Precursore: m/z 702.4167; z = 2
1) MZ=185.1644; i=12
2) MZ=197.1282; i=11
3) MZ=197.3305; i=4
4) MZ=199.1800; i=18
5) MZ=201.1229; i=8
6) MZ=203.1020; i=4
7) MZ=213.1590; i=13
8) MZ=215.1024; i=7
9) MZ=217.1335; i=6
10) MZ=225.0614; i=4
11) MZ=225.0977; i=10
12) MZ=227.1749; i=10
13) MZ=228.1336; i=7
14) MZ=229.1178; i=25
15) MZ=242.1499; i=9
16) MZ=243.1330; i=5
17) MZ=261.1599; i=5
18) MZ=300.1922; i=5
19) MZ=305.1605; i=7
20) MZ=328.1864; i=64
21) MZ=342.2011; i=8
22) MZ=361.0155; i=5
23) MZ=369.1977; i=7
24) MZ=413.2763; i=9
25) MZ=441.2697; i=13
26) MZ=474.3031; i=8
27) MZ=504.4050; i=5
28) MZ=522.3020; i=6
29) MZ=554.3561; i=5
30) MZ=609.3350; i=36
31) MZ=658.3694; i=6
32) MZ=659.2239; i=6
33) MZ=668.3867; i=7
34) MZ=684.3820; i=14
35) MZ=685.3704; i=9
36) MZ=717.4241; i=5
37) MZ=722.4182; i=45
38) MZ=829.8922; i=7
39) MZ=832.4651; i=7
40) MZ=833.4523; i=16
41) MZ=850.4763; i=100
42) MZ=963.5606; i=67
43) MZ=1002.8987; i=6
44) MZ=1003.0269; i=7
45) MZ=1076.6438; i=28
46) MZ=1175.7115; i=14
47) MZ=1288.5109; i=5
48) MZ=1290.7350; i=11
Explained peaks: 522.3020 = y4, 609.3350 = y5, 722.4182 = y6, 850.4763 = y7, 963.5606 = y8, 1076.6438 = y9, 1175.7115 = y10, 1290.7350 = y11, 229.1178 = b2, 328.1864 = b3, 441.2697 = b4, 554.3561 = b5, 305.1605 = y2-NH3, 832.4651 = y7-H2O, 833.4523 = y7-NH3, 201.1229 = a2, 300.1922 = a3, 413.2763 = a4, 185.1644 = VL-CO internal, 199.1800 = LI-CO internal, 213.1590 = VL internal, 215.1024 = DV internal, 227.1749 = LI internal, 242.1499 = IQ internal, 261.1599 = IF internal
Likeliest peptide: IDVLIQISSIFR
Match confidence: almost certain
Theoretical neutral mass: 1402.8184 Da; Error: +0.3 ppm; Bonds covered: 8 of 11; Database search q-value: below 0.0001; Taxon: Chlorobaculum tepidum; Neutral mass: 1402.819 Da; Residues whose order the peaks leave open: S9-R12

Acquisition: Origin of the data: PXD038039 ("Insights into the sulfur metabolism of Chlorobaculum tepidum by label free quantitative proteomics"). This one is from Chlorobaculum tepidum TLS. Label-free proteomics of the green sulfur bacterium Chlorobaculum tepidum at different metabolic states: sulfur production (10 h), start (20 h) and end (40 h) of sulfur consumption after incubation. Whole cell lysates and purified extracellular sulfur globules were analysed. Recorded for this sample: material: whole cell lysate; time: 40 hours post incubation. Digested with trypsin. Which fragmentation method? HCD.